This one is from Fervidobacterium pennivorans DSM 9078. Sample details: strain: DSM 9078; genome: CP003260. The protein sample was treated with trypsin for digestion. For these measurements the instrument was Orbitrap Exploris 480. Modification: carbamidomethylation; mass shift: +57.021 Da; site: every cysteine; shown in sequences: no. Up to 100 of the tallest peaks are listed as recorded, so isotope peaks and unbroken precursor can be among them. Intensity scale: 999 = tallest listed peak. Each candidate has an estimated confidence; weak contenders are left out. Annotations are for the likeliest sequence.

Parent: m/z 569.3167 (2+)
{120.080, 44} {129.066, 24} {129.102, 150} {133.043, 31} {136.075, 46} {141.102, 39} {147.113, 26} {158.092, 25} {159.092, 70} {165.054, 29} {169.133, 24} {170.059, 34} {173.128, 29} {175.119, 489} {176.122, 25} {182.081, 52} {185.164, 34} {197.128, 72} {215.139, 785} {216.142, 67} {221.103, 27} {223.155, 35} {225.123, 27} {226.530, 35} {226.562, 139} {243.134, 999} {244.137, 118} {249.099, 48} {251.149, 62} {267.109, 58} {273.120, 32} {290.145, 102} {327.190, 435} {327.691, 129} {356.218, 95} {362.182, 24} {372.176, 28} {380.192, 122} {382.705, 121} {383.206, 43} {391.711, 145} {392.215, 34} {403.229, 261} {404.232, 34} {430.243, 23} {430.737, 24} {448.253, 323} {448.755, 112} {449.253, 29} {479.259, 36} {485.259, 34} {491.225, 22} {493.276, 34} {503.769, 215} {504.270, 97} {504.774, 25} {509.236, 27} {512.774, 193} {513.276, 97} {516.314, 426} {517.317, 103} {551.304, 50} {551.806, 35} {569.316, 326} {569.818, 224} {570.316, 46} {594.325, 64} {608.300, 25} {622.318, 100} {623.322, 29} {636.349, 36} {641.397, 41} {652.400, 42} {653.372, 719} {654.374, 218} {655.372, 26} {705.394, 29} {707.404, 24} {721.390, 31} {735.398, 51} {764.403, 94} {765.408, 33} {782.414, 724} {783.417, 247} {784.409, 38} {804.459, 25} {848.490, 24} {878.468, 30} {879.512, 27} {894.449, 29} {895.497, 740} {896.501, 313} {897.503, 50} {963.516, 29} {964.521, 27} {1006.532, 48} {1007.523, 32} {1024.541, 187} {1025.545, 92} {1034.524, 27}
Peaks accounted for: 175.119 y1, 290.145 y2, 403.229 y3, 516.314 y4, 653.372 y5, 327.190 y5++, 782.414 y6, 391.711 y6++, 895.497 y7, 448.253 y7++, 1024.541 y8, 512.774 y8++, 243.134 b2, 356.218 b3, 485.259 b4, 622.318 b5, 735.398 b6, 848.490 b7, 963.516 b8, 158.092 y1-NH3, 273.120 y2-NH3, 636.349 y5-NH3, 764.403 y6-H2O, 382.705 y6-H2O++, 878.468 y7-NH3, 1006.532 y8-H2O, 1007.523 y8-NH3, 503.769 y8-H2O++, 225.123 b2-H2O, 215.139 a2, 594.325 a5, 707.404 a6, 569.316 p++, 223.155 int(HL-CO), 249.099 int(EH-H2O), 251.149 int(HL), 267.109 int(EH), 362.182 int(IEH-H2O), 372.176 int(EIE), 380.192 int(IEH), 479.259 int(HLLD), 493.276 int(IEHL), 509.236 int(EIEH), 176.122 y1 isotope, 216.142 a2 isotope, 244.137 b2 isotope, 327.691 y5++ isotope, 383.206 y6-H2O++ isotope, 392.215 y6++ isotope, 404.232 y3 isotope, 448.755 y7++ isotope, 449.253 y7++ 2nd isotope, 504.270 y8-H2O++ isotope, 504.774 y8-H2O++ 2nd isotope, 513.276 y8++ isotope, 517.317 y4 isotope, 569.818 p++ isotope, 570.316 p++ 2nd isotope, 623.322 b5 isotope, 654.374 y5 isotope, 655.372 y5 2nd isotope, 765.408 y6-H2O isotope, 783.417 y6 isotope, 896.501 y7 isotope, 897.503 y7 2nd isotope, 964.521 b8 isotope, 1025.545 y8 isotope
Peptide: LEIEHLLDR (99%)
Modifications: none; Formula: C50H84N14O16; Error: -0.1 ppm; Explained intensity: 89%; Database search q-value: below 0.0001; Organism: Fervidobacterium pennivorans; Neutral mass: 1136.619 Da